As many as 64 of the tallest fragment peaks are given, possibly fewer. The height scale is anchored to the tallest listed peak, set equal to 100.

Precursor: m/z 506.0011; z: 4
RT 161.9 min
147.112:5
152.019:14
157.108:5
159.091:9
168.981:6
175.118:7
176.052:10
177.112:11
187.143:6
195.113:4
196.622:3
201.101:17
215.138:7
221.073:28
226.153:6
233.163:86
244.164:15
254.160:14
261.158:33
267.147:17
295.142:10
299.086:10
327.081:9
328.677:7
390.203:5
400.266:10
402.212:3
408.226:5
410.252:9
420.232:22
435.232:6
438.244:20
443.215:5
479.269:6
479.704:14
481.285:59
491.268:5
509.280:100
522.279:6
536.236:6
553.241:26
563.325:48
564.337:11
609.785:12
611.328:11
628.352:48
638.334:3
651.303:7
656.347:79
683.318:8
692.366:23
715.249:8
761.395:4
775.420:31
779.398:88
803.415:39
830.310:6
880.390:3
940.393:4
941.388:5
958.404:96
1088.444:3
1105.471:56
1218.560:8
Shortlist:
  FLLENSVLKMEY[Phospho]AEVR, probability 90%
Theoretical neutral mass: 2019.9741 Da
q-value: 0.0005
Residues whose order the peaks leave open: F1-L2, L3-V7, K9-V15
Peak assignments: {"233.163": "a(2)", "1105.471": "y(8)", "803.415": "b(7)", "261.158": "b(2)", "553.241": "y(8)^2", "609.785": "y(9)^2", "1218.560": "y(9)", "175.118": "y(1)", "157.108": "y(1)-H2O", "1088.444": "y(8)-NH3"}

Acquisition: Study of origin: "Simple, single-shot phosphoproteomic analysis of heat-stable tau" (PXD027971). Species listed for the study: Macaca mulatta and Rattus norvegicus. Sample conditions: material: dorsolateral prefrontal cortex; time: 25.3 years of age; age group: aged; extract: heat-stable fraction, total lysate (unenriched). Protein digestion was performed with trypsin. Analysis was carried out on Q Exactive.